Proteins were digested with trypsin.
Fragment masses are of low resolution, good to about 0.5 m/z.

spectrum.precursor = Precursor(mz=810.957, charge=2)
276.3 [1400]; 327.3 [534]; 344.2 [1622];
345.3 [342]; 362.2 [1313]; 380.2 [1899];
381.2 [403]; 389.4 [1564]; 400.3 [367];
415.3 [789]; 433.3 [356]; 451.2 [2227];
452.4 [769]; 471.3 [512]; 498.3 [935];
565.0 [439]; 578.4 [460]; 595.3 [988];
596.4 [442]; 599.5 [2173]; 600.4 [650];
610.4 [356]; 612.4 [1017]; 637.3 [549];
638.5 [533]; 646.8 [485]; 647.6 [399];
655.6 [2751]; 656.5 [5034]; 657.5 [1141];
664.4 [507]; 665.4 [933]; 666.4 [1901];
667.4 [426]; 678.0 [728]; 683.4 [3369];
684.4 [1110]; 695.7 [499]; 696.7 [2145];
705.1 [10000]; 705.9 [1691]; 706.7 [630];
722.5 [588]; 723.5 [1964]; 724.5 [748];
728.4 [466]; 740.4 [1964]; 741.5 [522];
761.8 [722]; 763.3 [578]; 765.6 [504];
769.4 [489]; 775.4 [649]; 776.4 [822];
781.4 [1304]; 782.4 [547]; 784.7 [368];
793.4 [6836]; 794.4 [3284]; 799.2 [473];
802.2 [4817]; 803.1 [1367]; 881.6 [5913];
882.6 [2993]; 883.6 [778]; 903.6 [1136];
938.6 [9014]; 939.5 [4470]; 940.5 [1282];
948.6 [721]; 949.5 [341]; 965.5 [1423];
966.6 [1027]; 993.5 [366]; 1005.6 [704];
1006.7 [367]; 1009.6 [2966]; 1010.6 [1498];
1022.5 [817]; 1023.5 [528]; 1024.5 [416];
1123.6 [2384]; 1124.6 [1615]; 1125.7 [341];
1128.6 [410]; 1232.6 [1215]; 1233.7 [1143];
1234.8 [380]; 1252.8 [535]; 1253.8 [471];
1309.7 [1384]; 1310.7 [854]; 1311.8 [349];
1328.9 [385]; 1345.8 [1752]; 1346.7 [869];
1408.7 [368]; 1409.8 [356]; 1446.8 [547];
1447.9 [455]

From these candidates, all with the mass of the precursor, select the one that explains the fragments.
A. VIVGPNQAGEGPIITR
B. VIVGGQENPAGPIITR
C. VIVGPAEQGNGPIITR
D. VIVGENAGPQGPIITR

D
Matched fragment ions of the b and y series: 16 for A, 17 for B, 18 for C and 24 for D.

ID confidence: confident, 99%
Fragment annotation: y14++ (705.1) | y9 (938.6) | y8 (881.6) | y6 (656.5) | precursor-H2O++ (802.2) | y9 isotope (939.5) | b7 (683.4) | y8 isotope (882.6) | y10 (1009.6) | y13++ or a7 (655.6) | y11 (1123.6) | y5 (599.5) | b8-NH3 (723.5) | b8 (740.4) | b7-NH3 (666.4) | b14 (1345.8) | y11 isotope (1124.6) | y3 (389.4) | y10 isotope (1010.6) | b10 (965.5) | y2 (276.3) | y13 (1309.7) | b13 (1232.6) | b13 isotope (1233.7) | y6 isotope (657.5) | b7 isotope (684.4) | b10 isotope (966.6) | b6 (612.4) | b6-NH3 (595.3) | b5 (498.3) | b7-H2O (665.4) | b14 isotope (1346.7) | y13 isotope (1310.7) | b11 (1022.5) | b8-NH3 isotope (724.5) | b10-NH3 (948.6) | b11-NH3 (1005.6) | y5 isotope (600.4) | b8-H2O (722.5) | b15 (1446.8) | y12 (1252.8) | b11 isotope (1023.5) | b8 isotope (741.5) | y12 isotope (1253.8) | b15 isotope (1447.9) | b6-NH3 isotope (596.4) | b7-NH3 isotope (667.4) | y14 (1408.7) | y7 (784.7) | b11-NH3 isotope (1006.7) | y14 isotope (1409.8) | b10-NH3 isotope (949.5)